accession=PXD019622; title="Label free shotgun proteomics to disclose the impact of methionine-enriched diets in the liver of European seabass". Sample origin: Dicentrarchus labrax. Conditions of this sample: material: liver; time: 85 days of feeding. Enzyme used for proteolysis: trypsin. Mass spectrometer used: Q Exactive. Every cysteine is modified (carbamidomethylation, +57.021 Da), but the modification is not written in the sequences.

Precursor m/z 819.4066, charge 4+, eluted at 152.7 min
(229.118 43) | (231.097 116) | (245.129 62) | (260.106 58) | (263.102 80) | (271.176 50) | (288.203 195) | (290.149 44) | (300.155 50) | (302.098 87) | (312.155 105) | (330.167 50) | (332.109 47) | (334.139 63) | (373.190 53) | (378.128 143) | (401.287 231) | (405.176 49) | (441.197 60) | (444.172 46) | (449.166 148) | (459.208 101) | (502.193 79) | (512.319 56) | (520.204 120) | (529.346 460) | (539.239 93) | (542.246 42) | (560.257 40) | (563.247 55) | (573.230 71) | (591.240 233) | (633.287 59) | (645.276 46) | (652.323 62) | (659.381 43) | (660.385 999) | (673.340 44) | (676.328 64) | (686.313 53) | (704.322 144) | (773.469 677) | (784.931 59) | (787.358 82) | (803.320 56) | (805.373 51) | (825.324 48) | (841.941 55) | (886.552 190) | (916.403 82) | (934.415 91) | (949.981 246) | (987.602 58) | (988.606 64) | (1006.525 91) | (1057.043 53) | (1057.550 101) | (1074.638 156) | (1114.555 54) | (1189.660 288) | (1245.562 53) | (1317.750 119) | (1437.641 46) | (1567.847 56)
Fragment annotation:
y2 +LR 288.20
y3 +L 401.29
y4 +Q 529.35
y5 +M 660.39
y6 +I 773.47
y7 +L 886.55
y8 +T 987.60
y9 +S 1074.64
y10 +D 1189.66
y11 +K 1317.75
y11++ 659.38
y13 +SY 1567.85
y14++ +D 841.94
y16++ +SE 949.98
y17++ +L 1006.53
y18++ +T 1057.04
y19++ +D 1114.56
b3 +AAF 290.15
b4 +D 405.18
b5 +D 520.20
b6 +A 591.24
b7 +I 704.32
b8 +T 805.37
b9 +E 934.42
y2-NH3 271.18
y4-NH3 512.32
b5-H2O 502.19
b6-H2O 573.23
b7-H2O 686.31
b8-H2O 787.36
b9-H2O 916.40
b12-H2O 1245.56
a6 563.25
a7 676.33
int(LD) 229.12
int(TE) 231.10
int(IM) 245.13
int(MQ) 260.11
int(FD) 263.10
int(DAI) 300.16
int(DDA) 302.10
int(LDT-H2O) 312.16
int(LDT) 330.17
int(SED) 332.11
int(AFD) 334.14
int(IMQ) 373.19
int(FDD) 378.13
int(AFDD) 449.17
int(TELD) 459.21
y8 M+1 988.61
y18++ M+1 1057.55
Suggested sequence: AAFDDAITELDTLSEDSYKDSTLIMQLLR (0.99)
Modifications: none
Elemental formula: C142H228N34O52S
Error: +0.3 ppm
Intensity explained: 91%
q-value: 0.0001
Organism: Dicentrarchus labrax
Precursor neutral mass: 3273.597 Da
Residues the ladder does not order: A1-F3, S14-E15, S17-Y18, L28-R29